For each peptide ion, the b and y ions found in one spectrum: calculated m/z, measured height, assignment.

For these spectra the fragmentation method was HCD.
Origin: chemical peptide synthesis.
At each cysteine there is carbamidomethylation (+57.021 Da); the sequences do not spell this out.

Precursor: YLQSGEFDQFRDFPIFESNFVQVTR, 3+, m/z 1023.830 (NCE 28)
175.119 ... 8 "y(1)" | 276.167 ... 8 "y(2)" | 277.155 ... 35 "b(2)" | 375.235 ... 7 "y(3)" | 405.213 ... 24 "b(3)" | 492.245 ... 7 "b(4)" | 503.294 ... 16 "y(4)" | 549.267 ... 1 "b(5)"
602.362 ... 18 "y(5)" | 613.812 ... 2 "y(10)^2" | 678.309 ... 4 "b(6)" | 718.880 ... 13 "y(12)^2" | 743.833 ... 4 "b(12)^2" | 749.430 ... 15 "y(6)" | 792.414 ... 2 "y(13)^2" | 817.368 ... 4 "b(13)^2"
825.378 ... 2 "b(7)" | 863.473 ... 16 "y(7)" | 865.894 ... 4 "b(14)^2" | 922.436 ... 4 "b(15)^2" | 927.979 ... 10 "y(15)^2" | 940.405 ... 2 "b(8)" | 950.505 ... 43 "y(8)" | 1001.513 ... 9 "y(16)^2"
1060.492 ... 2 "b(17)^2" | 1065.542 ... 28 "y(17)^2" | 1079.548 ... 33 "y(9)" | 1123.055 ... 18 "y(18)^2" | 1196.590 ... 32 "y(19)^2" | 1226.616 ... 52 "y(10)" | 1261.111 ... 14 "y(20)^2" | 1289.622 ... 49 "y(21)^2"
1333.138 ... 100 "y(22)^2" | 1339.700 ... 9 "y(11)" | 1371.633 ... 2 "b(11)" | 1397.167 ... 41 "y(23)^2" | 1397.661 ... 62 "b(23)^2" | 1436.753 ... 28 "y(12)" | 1453.709 ... 4 "y(24)^2" | 1486.660 ... 5 "b(12)"
1583.822 ... 5 "y(13)" | 1633.728 ... 9 "b(13)" | 1843.865 ... 2 "b(15)"

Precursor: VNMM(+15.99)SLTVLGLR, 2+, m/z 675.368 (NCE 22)
175.119 ... 15 "y(1)" | 214.119 ... 46 "b(2)" | 288.203 ... 7 "y(2)" | 345.159 ... 16 "b(3)" | 345.224 ... 47 "y(3)" | 458.309 ... 35 "y(4)" | 492.194 ... 25 "b(4)" | 503.292 ... 4 "y(9)^2"
557.377 ... 19 "y(5)" | 568.812 ... 100 "y(10)^2" | 579.227 ... 7 "b(5)" | 625.833 ... 30 "y(11)^2" | 658.425 ... 45 "y(6)" | 692.311 ... 12 "b(6)" | 771.509 ... 17 "y(7)" | 793.358 ... 6 "b(7)"
858.541 ... 53 "y(8)" | 892.427 ... 7 "b(8)" | 1005.576 ... 36 "y(9)" | 1062.532 ... 2 "b(10)" | 1136.617 ... 34 "y(10)" | 1175.616 ... 2 "b(11)" | 1250.660 ... 5 "y(11)"

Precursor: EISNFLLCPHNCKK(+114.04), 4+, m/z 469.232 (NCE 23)
243.134 ... 3 "b(2)" | 261.156 ... 4 "y(1)" | 353.160 ... 2 "y(7)^3" | 390.855 ... 5 "y(8)^3" | 400.695 ... 6 "y(5)^2" | 428.550 ... 5 "y(9)^3" | 444.209 ... 8 "b(4)" | 449.222 ... 22 "y(6)^2"
477.573 ... 5 "y(10)^3" | 529.237 ... 22 "y(7)^2" | 538.590 ... 2 "b(13)^3" | 544.598 ... 1 "y(12)^3" | 585.779 ... 100 "y(8)^2" | 591.277 ... 22 "b(5)" | 642.321 ... 19 "y(9)^2" | 663.324 ... 3 "y(4)"
704.361 ... 2 "b(6)" | 715.855 ... 6 "y(10)^2" | 897.436 ... 13 "y(6)"

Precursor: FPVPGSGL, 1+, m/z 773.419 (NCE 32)
132.102 ... 1 "y(1)" | 245.128 ... 12 "b(2)" | 276.155 ... 4 "y(3)" | 333.177 ... 3 "y(4)" | 344.197 ... 4 "b(3)" | 430.230 ... 100 "y(5)" | 441.250 ... 1 "b(4)" | 529.298 ... 5 "y(6)"
626.351 ... 2 "y(7)"

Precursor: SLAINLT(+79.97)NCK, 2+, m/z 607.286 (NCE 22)
147.113 ... 12 "y(1)" | 201.123 ... 65 "b(2)" | 272.160 ... 82 "b(3)" | 385.245 ... 24 "b(4)" | 415.167 ... 4 "y(6)^2" | 421.186 ... 13 "y(3)" | 471.709 ... 13 "y(7)^2" | 499.287 ... 11 "b(5)"
507.228 ... 50 "y(8)^2" | 602.200 ... 29 "y(4)" | 612.372 ... 8 "b(6)" | 715.284 ... 17 "y(5)" | 829.327 ... 100 "y(6)" | 942.411 ... 54 "y(7)" | 1013.449 ... 94 "y(8)"

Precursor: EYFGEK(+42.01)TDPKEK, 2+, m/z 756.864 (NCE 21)
147.113 ... 5 "y(1)" | 276.155 ... 7 "y(2)" | 293.113 ... 21 "b(2)" | 404.250 ... 2 "y(3)" | 440.182 ... 6 "b(3)" | 497.203 ... 1 "b(4)" | 501.303 ... 100 "y(4)" | 537.277 ... 9 "y(9)^2"
610.812 ... 86 "y(10)^2" | 616.330 ... 9 "y(5)" | 626.246 ... 7 "b(5)" | 692.343 ... 14 "y(11)^2" | 717.378 ... 19 "y(6)" | 796.351 ... 11 "b(6)" | 887.483 ... 16 "y(7)" | 897.399 ... 4 "b(7)"
1012.426 ... 50 "b(8)" | 1016.526 ... 9 "y(8)" | 1073.547 ... 39 "y(9)" | 1220.616 ... 20 "y(10)" | 1237.573 ... 3 "b(10)" | 1366.616 ... 7 "b(11)"

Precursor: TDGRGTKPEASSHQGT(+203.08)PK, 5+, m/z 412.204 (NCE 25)
147.113 ... 24 "y(1)" | 217.082 ... 28 "b(2)" | 244.166 ... 100 "y(2)" | 358.688 ... 7 "b(7)^2" | 407.214 ... 8 "b(8)^2" | 442.213 ... 25 "b(13)^3" | 447.881 ... 22 "y(11)^3" | 479.235 ... 16 "y(7)^2"
484.899 ... 31 "b(14)^3" | 503.906 ... 32 "b(15)^3" | 588.274 ... 20 "b(6)" | 594.286 ... 21 "b(12)^2" | 605.282 ... 7 "b(16)^3" | 662.816 ... 54 "b(13)^2" | 716.369 ... 39 "b(7)" | 755.356 ... 38 "b(15)^2"

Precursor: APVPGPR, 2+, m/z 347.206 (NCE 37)
169.097 ... 42 "b(2)" | 175.119 ... 19 "y(1)" | 213.627 ... 5 "y(4)^2" | 272.172 ... 6 "y(2)" | 329.193 ... 14 "y(3)" | 426.246 ... 100 "y(4)" | 525.314 ... 12 "y(5)" | 622.367 ... 5 "y(6)"